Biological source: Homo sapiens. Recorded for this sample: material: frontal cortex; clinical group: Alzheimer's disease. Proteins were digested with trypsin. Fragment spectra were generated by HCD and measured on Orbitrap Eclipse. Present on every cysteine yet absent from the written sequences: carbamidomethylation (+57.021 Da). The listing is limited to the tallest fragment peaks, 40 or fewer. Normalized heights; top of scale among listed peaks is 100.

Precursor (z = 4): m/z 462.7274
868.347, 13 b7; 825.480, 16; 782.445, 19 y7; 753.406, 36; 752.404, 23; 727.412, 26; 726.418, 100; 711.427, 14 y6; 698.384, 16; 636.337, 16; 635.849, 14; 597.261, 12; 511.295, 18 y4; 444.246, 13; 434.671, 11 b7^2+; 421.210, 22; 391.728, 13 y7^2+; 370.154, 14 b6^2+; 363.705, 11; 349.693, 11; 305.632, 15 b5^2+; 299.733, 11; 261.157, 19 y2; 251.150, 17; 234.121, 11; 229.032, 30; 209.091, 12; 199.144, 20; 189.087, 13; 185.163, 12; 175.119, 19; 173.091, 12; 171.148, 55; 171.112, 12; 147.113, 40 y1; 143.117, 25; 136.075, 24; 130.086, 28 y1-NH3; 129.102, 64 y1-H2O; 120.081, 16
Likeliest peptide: DKNHDEEPTASIHLNK, probability 99%
Molecular formula: C77H122N24O29; Theoretical neutral mass: 1846.8810 Da; Share of listed intensity explained: 31%; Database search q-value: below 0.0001; From protein: La-related protein 6 (LARP6, Q9BRS8); Residues: 303-318; Protein's organism: Homo sapiens